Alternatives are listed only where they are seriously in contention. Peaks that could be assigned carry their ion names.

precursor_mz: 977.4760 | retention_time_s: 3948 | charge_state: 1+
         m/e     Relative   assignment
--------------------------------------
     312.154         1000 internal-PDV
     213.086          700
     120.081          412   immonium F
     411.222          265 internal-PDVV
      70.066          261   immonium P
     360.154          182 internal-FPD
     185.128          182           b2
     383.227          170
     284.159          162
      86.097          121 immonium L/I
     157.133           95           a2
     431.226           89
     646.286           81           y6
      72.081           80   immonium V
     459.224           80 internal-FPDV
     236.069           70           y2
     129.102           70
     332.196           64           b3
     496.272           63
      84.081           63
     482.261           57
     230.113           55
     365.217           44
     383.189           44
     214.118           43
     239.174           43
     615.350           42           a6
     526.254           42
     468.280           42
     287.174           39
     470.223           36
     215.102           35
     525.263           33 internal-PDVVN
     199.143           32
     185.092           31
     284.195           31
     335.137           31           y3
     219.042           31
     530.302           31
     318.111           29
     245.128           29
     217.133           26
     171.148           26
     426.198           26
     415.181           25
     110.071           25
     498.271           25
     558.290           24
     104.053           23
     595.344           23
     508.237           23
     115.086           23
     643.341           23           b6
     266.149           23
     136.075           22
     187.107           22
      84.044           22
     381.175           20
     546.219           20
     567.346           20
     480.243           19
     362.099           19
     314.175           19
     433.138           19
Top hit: ALFPDVVNC
How sure: very strong
Theoretical neutral mass: 976.4688 Da | Precursor mass error: -0.1 ppm | Matched intensity: 55% | Bond coverage: 4 of 8 | From protein: AP-1 complex subunit beta-1 (AP1B1, Q10567) | Residues: 49-57 | Neutral mass: 976.469 Da

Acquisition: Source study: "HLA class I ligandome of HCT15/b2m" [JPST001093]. The sample material stems from Homo sapiens. The analysis was done without digesting the sample with a protease. The experiment used Q Exactive as its mass spectrometer.